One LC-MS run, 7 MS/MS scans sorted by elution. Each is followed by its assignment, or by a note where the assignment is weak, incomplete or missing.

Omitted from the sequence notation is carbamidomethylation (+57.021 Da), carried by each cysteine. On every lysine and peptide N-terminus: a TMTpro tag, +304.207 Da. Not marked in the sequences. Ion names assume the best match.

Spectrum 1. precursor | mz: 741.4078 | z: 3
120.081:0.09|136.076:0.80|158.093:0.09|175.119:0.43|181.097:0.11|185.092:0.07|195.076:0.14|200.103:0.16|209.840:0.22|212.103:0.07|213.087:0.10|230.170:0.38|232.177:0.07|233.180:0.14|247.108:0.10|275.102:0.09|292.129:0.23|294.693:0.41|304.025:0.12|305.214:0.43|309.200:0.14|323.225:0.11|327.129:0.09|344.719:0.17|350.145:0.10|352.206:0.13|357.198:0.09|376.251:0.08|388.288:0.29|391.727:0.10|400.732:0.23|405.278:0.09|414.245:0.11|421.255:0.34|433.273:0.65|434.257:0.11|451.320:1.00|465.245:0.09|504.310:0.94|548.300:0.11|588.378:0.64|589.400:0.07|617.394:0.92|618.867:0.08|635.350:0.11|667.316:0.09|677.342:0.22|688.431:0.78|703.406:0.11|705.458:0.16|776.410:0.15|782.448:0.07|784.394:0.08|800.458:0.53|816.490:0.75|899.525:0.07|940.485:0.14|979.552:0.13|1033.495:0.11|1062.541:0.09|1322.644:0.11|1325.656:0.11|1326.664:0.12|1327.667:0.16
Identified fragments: imm. Y 136.076, PD-CO internal 185.092, AQ internal 200.103, PD internal 213.087, QY internal 292.129, y2++ 294.693, cleaved tag 305.214, PDH internal 350.145, y3++ 352.206, y4-H2O++ 391.727, y4++ 400.732, a1+ 405.278, b1+ 433.273, y1+ 451.320, b2+ 504.310, y2+ 588.378, a3+ 589.400, b3+ 617.394, b4+ 688.431, y3+ 703.406, y4-H2O+ 782.448, y4+ 800.458, b5+ 816.490, y5+ 899.525, b6+ 979.552
Best candidate: QALAQYQTDVPDHK
Reliability: very strong, 99%
Other possibilities: none close
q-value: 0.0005 | Observed mass: 2221.202 Da

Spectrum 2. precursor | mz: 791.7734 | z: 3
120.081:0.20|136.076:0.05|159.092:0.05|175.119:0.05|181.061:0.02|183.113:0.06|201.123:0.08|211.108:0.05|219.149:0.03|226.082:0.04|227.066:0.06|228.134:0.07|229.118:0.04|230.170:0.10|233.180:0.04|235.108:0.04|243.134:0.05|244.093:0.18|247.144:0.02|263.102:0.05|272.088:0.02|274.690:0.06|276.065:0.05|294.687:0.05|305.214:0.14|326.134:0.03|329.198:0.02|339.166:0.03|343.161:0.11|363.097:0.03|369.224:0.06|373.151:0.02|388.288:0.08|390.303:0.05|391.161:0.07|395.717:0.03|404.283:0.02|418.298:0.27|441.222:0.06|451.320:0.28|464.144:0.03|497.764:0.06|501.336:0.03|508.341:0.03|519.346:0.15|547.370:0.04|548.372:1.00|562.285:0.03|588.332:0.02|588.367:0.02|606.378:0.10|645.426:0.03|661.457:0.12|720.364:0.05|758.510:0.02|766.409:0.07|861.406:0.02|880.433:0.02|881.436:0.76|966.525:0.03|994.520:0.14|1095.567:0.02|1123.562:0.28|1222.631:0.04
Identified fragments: imm. F 120.081, DI-CO internal 201.123, FV-CO internal 219.149, VQ internal 228.134, DI internal 229.118, DF-CO internal 235.108, IE internal 243.134, QD internal 244.093, FV internal 247.144, DF internal 263.102, y2++ 274.690, CD internal 276.065, cleaved tag 305.214, VQD internal 343.161, SCD internal 363.097, a1+ 390.303, QDF internal 391.161, b1+ 418.298, y1+ 451.320, TSCD internal 464.144, b2-H2O+ 501.336, b2+ 519.346, y2+ 548.372, b3-H2O+ 588.367, b3+ 606.378, y3+ 661.457, b4+ 766.409, b5+ 881.436, a6+ 966.525, b6+ 994.520, a7+ 1095.567, b7+ 1123.562, b8+ 1222.631
Best candidate: ITSCDIEVQDFVIPK picked at isotope +1
Reliability: very strong, 99%
Other possibilities: none close
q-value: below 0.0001 | Observed mass: 2372.298 Da (M+1 peak)

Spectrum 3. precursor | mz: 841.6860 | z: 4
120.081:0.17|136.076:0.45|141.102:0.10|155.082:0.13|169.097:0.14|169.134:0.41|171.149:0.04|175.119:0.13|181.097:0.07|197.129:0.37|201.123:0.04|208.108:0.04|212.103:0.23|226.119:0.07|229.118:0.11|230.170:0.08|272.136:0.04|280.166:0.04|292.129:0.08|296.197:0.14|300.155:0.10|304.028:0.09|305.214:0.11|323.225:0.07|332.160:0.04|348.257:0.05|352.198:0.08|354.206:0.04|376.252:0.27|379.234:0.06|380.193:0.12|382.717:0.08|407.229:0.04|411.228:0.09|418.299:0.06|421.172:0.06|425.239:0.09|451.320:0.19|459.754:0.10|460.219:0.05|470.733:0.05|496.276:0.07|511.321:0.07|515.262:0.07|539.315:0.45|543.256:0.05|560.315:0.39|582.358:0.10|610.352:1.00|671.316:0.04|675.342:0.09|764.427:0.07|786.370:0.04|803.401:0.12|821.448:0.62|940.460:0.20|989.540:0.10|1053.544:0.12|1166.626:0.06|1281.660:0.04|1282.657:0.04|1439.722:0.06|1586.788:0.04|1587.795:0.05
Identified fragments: imm. F 120.081, imm. Y 136.076, AP-CO internal 141.102, PG internal 155.082, AP internal 169.097, PV-CO internal 169.134, y1+ 175.119, PV internal 197.129, VE-CO internal 201.123, PGG internal 212.103, QP internal 226.119, VE internal 229.118, y2-NH3+ 272.136, YQ internal 292.129, PVV internal 296.197, VEA internal 300.155, cleaved tag 305.214, YAP internal 332.160, a1+ 348.257, b1+ 376.252, PGGPA internal 380.193, FGTD internal 421.172, PVVE internal 425.239, PAYQ internal 460.219, y8++ 470.733, PVVEA internal 496.276, a2+ 511.321, b2+ 539.315, PGGPAY internal 543.256, y5+ 560.315, a3+ 582.358, b3+ 610.352, y6+ 675.342, b5+ 764.427, y7-NH3+ 786.370, y7+ 803.401, b6+ 821.448, y8+ 940.460, b8+ 989.540, y9+ 1053.544, y10+ 1166.626, y11+ 1281.660, y11+ M+1 1282.657, y13+ 1439.722, y14+ 1586.788, y14+ M+1 1587.795
Best candidate: AYAPGGPAYQPVVEAFGTDILHQDGTINR picked at isotope +2
Reliability: very strong, 99%
Other possibilities: none close
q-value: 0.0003 | Observed mass: 3362.715 Da (M+2 peak)

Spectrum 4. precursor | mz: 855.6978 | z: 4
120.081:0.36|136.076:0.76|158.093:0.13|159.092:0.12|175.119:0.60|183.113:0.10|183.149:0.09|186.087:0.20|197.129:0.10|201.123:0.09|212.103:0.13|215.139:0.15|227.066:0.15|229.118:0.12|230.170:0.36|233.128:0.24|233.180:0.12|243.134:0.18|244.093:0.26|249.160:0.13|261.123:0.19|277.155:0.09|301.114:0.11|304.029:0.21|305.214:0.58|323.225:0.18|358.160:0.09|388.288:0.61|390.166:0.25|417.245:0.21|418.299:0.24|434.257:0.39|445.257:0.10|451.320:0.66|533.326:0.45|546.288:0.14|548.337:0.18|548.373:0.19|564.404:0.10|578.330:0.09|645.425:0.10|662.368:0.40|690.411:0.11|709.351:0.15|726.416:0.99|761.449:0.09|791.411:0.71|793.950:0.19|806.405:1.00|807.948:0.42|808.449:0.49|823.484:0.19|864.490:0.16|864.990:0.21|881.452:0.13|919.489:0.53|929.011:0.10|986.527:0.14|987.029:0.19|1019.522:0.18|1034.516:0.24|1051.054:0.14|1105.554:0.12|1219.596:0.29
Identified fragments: imm. Y 136.076, y1-NH3+ 158.093, y1+ 175.119, NA internal 186.087, VE-CO internal 201.123, EI-CO internal 215.139, VE internal 229.118, PY-CO internal 233.128, EI internal 243.134, DQ internal 244.093, YL-CO internal 249.160, PY internal 261.123, YL internal 277.155, NAD internal 301.114, cleaved tag 305.214, VEE internal 358.160, PYE internal 390.166, y3+ 417.245, b1+ 434.257, b2+ 533.326, y4+ 546.288, DK internal 548.337, b3+ 662.368, y5+ 709.351, b7++ 726.416, b4+ 791.411, y6+ 806.405, b8++ 807.948, b8++ M+1 808.449, b9++ 864.490, b9++ M+1 864.990, y7+ 919.489, b10++ 929.011, b11++ 986.527, b11++ M+1 987.029, b6+ 1019.522, y8+ 1034.516, y9+ 1105.554, y10+ 1219.596
Best candidate: EVEEIDKYLEDQVNADLPYEIER picked at isotope +2
Reliability: very strong, 98%
Other possibilities: none close
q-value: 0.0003 | Observed mass: 3418.762 Da (M+2 peak)

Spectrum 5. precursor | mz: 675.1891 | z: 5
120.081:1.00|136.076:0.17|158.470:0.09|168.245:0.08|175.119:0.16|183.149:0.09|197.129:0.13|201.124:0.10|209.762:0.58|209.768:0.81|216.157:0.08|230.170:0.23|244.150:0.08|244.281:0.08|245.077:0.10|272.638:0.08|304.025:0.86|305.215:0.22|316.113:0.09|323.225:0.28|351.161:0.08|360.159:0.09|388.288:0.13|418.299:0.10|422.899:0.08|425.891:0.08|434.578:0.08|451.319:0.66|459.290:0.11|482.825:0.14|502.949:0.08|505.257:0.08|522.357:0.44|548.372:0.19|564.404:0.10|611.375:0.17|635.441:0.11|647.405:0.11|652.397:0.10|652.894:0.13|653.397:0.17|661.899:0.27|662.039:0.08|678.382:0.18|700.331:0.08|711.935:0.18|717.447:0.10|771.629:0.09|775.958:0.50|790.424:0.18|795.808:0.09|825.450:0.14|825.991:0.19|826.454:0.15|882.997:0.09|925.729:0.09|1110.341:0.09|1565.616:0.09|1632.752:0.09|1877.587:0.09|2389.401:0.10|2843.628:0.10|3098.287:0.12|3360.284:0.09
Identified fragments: cleaved tag 305.215, DEA internal 316.113, MLD internal 360.159, b1+ 418.299, y1+ 451.319, b3++ 482.825, y2+ 522.357, b6++ 611.375, y3+ 635.441, y9++ 652.894, y9++ M+1 653.397, b7++ 661.899, b9++ 775.958
Best candidate: LKNEGATVEVVGEMLDEAIQLAK picked at isotope +2
Reliability: strong, 90%
Other possibilities: none close
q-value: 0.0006 | Observed mass: 3370.909 Da (M+2 peak)

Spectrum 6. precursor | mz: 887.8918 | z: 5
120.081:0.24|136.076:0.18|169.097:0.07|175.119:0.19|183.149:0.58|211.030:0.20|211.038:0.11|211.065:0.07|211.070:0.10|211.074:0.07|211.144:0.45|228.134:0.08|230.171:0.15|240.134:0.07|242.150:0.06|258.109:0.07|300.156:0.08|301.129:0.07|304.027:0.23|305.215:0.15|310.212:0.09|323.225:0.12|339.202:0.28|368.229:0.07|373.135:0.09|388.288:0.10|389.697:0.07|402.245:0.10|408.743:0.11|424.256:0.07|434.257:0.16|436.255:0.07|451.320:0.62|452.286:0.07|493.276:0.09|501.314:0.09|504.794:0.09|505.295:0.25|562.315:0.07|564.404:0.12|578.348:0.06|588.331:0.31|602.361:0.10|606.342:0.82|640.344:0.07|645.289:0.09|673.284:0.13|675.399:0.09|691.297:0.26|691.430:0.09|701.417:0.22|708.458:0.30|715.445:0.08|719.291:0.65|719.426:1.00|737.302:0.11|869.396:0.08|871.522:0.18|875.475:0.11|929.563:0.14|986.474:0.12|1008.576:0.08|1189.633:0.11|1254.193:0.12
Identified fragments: imm. Y 136.076, IP-CO internal 183.149, IP internal 211.144, IQ internal 242.150, QE internal 258.109, LAD internal 300.156, YH internal 301.129, cleaved tag 305.215, PIV internal 310.212, PIQ internal 339.202, PIVN internal 424.256, b1+ 434.257, y1+ 451.320, PIQI internal 452.286, y6++ 504.794, b2+ 505.295, y2+ 564.404, a3+ 578.348, b3-H2O+ 588.331, b3+ 606.342, y4-NH3+ 691.430, b4-H2O+ 701.417, y4+ 708.458, b4+ 719.426, y5+ 871.522, b6+ 929.563, y6+ 1008.576
Best candidate: EATIPIVNGLSDLYHPIQILADYLTLQEHYGSLK picked at isotope +2
Reliability: moderate, 65%
Other possibilities: EATIPIVN(+0.98)GLSDLYHPIQILADYLTLQEHYGSLK picked at isotope +1, very weak, 15%
A deamidated peptide is hard to tell from a heavier isotope of the unmodified one.
Observed mass: 4434.423 Da (M+2 peak)

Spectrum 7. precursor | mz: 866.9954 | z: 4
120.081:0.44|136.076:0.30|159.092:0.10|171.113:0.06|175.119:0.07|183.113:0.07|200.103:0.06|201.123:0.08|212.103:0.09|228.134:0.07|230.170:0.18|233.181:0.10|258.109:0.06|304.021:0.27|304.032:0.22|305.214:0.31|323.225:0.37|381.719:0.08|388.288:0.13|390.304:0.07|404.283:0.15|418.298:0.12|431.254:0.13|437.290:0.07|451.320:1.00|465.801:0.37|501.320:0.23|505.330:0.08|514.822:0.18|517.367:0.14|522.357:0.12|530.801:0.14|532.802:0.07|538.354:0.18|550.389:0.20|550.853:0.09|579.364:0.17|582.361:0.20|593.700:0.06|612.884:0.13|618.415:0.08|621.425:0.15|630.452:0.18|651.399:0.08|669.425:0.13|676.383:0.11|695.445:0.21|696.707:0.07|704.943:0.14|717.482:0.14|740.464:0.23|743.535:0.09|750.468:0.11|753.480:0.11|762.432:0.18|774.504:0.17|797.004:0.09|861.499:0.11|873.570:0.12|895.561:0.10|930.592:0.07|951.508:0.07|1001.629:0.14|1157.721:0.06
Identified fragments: imm. Y 136.076, y1+ 175.119, cleaved tag 305.214, b3++ 514.822, b5++ 612.884, b6++ 669.425, b7++ 704.943, b8++ 740.464, b9++ 797.004
Best candidate: YQKPVLAAIQGVALGGGLELALGCHYR picked at isotope +2
Reliability: moderate, 75%
Other possibilities: none close
Observed mass: 3463.952 Da (M+2 peak)

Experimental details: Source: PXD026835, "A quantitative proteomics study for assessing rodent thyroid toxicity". The material is from Rattus norvegicus. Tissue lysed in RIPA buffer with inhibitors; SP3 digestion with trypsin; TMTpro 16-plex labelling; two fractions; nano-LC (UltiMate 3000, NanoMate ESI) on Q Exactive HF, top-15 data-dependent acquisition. Experimental condition: strain: Wistar (RjHan:WI), male; material: liver; fraction: 2. The enzyme used for digestion was trypsin. MS/MS on Q Exactive HF, fragmentation by HCD.